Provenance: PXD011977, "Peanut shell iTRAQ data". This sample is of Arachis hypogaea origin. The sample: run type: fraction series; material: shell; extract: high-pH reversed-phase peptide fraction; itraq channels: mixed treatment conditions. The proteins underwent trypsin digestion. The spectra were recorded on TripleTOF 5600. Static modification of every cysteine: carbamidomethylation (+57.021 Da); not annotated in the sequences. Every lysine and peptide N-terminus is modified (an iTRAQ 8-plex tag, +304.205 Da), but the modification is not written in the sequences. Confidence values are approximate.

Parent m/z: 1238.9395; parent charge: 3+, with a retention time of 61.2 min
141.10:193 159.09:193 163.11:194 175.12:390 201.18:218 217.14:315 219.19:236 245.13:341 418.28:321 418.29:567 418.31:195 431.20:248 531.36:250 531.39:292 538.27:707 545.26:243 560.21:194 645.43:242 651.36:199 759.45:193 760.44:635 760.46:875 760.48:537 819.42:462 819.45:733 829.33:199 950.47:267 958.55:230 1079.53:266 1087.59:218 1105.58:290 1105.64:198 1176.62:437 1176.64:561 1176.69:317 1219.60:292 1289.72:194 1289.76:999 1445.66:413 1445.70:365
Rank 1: LINDPTFALPFWNWDAPEGM(+15.99)EMPAIFTDR, probability 0.85; alternatively another sequence or form, probability 0.15
PTMs: oxidation on M20
Elemental formula: C165[13C]7H248N39[15N]O48S2
Monoisotopic mass: 3713.7841 Da
Precursor mass error: +3.4 ppm
Matched intensity: 49%
Bond coverage: 12 of 28
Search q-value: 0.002
Measured neutral mass: 3713.797 Da
Peak identities:
141.10 193 ?
159.09 193 imm W
163.11 194 ?
175.12 390 y1
201.18 218 ?
217.14 315 internal PF-CO
219.19 236 ?
245.13 341 internal PF
418.28 321 ?
418.29 567 b1
418.31 195 ?
431.20 248 ?
531.36 250 ?
531.39 292 b2
538.27 707 y4
545.26 243 internal PFWN
560.21 194 ?
645.43 242 b3
651.36 199 ?
759.45 193 ?
760.44 635 ?
760.46 875 b4
760.48 537 ?
819.42 462 y7
819.45 733 ?
829.33 199 ?
950.47 267 y8
958.55 230 b6
1079.53 266 y9
1087.59 218 ?
1105.58 290 ?
1105.64 198 ?
1176.62 437 ?
1176.64 561 b8
1176.69 317 ?
1219.60 292 ?
1289.72 194 ?
1289.76 999 b9
1445.66 413 ?
1445.70 365 ?